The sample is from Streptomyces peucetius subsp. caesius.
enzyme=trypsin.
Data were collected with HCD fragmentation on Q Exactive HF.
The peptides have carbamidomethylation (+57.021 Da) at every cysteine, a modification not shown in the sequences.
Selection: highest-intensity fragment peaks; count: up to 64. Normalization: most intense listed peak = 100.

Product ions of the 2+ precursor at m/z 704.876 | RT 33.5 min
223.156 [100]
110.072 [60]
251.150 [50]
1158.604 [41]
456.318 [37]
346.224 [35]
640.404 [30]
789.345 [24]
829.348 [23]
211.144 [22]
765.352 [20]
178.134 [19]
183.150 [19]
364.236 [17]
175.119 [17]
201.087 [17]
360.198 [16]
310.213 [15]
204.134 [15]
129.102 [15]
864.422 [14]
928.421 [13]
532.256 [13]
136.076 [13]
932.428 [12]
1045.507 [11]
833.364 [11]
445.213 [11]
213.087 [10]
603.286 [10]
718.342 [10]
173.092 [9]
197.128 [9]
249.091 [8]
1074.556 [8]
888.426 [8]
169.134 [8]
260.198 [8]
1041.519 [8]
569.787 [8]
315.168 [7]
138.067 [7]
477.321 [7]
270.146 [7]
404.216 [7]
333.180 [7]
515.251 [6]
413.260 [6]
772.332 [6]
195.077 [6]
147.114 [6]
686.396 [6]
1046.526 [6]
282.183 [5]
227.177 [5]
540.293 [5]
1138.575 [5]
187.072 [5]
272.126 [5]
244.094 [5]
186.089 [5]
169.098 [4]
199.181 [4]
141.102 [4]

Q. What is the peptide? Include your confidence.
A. HILIVDADQAEGK - 0.99

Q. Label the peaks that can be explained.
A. imm(H) (110.072) | y1-H2O (129.102) | y1 (147.114) | internal DA (187.072) | internal IL-CO (199.181) | y2 (204.134) | a2 (223.156) | internal IL (227.177) | internal DQ (244.094) | b2 (251.150) | y3-H2O (315.168) | y3 (333.180) | b3-H2O (346.224) | b3 (364.236) | y4 (404.216) | b4 (477.321) | y5-NH3 (515.251) | y7 (718.342) | y8 (833.364) | y9 (932.428) | y10 (1045.507) | y11 (1158.604)
Probably co-isolated: AEAPLVGTGM[+15.9949]EYR (2+, m/z 705.34): y1 (175.119) | b2 (201.087) | b3 (272.126) | y6 (772.332) | y7 (829.348) | y8 (928.421)